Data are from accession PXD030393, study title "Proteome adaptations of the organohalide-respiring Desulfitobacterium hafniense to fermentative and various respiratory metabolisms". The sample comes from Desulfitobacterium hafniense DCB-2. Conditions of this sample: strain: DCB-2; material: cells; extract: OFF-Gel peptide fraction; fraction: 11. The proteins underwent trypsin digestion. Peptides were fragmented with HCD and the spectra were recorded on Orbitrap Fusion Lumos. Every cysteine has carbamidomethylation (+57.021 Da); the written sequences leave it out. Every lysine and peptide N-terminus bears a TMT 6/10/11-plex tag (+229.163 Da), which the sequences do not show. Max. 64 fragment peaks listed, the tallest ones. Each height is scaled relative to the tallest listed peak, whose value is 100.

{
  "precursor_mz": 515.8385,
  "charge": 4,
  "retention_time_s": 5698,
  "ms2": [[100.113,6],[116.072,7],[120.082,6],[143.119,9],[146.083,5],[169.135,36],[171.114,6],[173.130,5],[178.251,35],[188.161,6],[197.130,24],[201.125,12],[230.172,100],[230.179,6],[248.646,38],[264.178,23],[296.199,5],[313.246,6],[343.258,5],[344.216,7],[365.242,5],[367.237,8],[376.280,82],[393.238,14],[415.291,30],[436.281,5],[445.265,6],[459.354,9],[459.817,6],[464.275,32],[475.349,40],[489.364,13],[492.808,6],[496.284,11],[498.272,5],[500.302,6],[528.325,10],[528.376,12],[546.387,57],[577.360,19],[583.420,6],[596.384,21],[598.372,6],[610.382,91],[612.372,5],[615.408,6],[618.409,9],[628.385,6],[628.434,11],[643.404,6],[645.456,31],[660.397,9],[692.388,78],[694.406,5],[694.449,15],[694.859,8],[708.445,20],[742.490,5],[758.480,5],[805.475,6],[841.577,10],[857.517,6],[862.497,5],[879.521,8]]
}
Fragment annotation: y1+ +K at 376.280; y2+ +V at 475.349; y3+ +A at 546.387; y4+ +V at 645.456; y6+ +PV at 841.577; y8++ +GK at 628.434; y10++ +DI at 742.490; b1+ +Y at 393.238; b2+ +A at 464.275; b3+ +I at 577.360; b4+ +D at 692.388; b5+ +I at 805.475; b6+ +G at 862.497; b7++ +K at 610.382; b9++ +PV at 708.445; y3-H2O+ at 528.376; a1+ at 365.242; a2+ at 436.281; internal-IG-CO at 143.119; internal-PV-CO at 169.135; internal-IG at 171.114; internal-PV at 197.130; internal-PVV at 296.199; internal-PVVA at 367.237; internal-GK at 415.291; internal-DIGK at 643.404; whole tag at 230.172
Potential peptides:
1) YAIDIGKPVVAVK (confidence 99%)
PTMs: only the fixed ones | Theoretical neutral mass: 2059.3014 Da | Precursor error: +11.4 ppm | Bonds covered: 11 of 12 | Organism: Desulfitobacterium hafniense | Neutral mass: 2059.325 Da